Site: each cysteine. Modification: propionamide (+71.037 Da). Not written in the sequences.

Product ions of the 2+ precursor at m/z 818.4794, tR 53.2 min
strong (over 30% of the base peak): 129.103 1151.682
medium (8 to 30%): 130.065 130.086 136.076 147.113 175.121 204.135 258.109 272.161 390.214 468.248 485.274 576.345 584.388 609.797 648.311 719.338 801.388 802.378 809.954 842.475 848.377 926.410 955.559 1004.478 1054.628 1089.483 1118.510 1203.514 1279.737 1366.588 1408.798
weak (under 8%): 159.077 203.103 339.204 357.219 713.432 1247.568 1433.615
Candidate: KVEQPVIEEPALKR
Estimated confidence: 99%
Could also be: -
PTMs: none
Elemental formula: C73H126N20O22
Calculated monoisotopic mass: 1634.9356 Da
Mass error: +5.3 ppm
Intensity explained: 42%
Bonds covered: 8 of 13
From protein: Lysine-rich nucleolar protein 1 (KNOP1, Q1ED39)
Protein's organism: Homo sapiens
Neutral mass: 1634.944 Da
Order not fixed by the main ion series: K1-E3, P10-K13
Fragment annotation: 1151.682 -> y10 | 175.121 -> y1 | 842.475 -> y7 | 955.559 -> y8 | 584.388 -> y5 | 576.345 -> y10(2+) | 1279.737 -> y11 | 468.248 -> b4-NH3 | 485.274 -> b4 | 258.109 -> internal-EQ | 1054.628 -> y9 | 713.432 -> y6 | 339.204 -> b3-H2O

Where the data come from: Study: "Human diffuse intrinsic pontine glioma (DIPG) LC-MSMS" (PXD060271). Biological source: Homo sapiens. Cleaved with trypsin. The peptide ions were fragmented by HCD; the mass spectrometer was Q Exactive HF.